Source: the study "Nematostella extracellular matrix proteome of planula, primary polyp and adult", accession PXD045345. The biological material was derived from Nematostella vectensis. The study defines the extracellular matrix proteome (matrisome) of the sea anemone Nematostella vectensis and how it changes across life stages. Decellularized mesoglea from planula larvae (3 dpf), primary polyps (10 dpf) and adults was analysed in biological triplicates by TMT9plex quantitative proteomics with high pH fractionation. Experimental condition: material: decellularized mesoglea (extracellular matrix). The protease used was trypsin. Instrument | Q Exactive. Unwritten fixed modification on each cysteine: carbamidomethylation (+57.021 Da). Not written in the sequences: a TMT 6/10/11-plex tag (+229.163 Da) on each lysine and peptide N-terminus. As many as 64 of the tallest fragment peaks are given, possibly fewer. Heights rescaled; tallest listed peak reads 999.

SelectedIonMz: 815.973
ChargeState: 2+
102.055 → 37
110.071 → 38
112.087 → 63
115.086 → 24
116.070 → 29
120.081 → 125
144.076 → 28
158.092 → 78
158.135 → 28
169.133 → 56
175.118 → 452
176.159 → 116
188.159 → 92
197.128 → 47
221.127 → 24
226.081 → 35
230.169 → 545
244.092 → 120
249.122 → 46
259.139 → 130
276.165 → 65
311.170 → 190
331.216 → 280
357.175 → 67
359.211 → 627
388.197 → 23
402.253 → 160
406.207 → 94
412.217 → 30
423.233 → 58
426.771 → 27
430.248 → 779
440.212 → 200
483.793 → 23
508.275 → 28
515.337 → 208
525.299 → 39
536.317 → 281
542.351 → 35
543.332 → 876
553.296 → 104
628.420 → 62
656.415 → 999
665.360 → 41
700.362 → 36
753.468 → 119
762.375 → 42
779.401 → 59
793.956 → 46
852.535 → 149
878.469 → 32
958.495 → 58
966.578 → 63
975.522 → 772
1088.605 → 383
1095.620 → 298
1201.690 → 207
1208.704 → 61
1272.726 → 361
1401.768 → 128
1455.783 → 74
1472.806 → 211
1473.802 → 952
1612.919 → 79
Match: EAILPVNELFTR
ID confidence: 0.99
Molecular formula: C72[13C]4H124N17[15N]O21
Calculated mass: 1629.9293 Da
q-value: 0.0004
Observed mass: 1629.931 Da
Ion assignments: y1 at 175.118, y2 at 276.165, y3 at 423.233, y4 at 536.317, y5 at 665.360, y6 at 779.401, y7 at 878.469, y8 at 975.522, y9 at 1088.605, y10 at 1201.690, y11 at 1272.726, b1 at 359.211, b2 at 430.248, b3 at 543.332, b4 at 656.415, b5 at 753.468, b6 at 852.535, b7 at 966.578, b8 at 1095.620, b9 at 1208.704, y1-NH3 at 158.092, y2-NH3 at 259.139, y3-NH3 at 406.207, y6-NH3 at 762.375, y8-NH3 at 958.495, a1 at 331.216, a2 at 402.253, a3 at 515.337, a4 at 628.420, int(PV-CO) at 169.133, int(PV) at 197.128, int(FT-CO) at 221.127, int(NE-H2O) at 226.081, int(NE) at 244.092, int(FT) at 249.122, int(PVN) at 311.170, int(NEL) at 357.175, int(PVNE) at 440.212, int(PVNEL) at 553.296, int(PVNELF) at 700.362, immonium E at 102.055, immonium R-NH3 at 112.087, immonium F at 120.081, intact tag at 230.169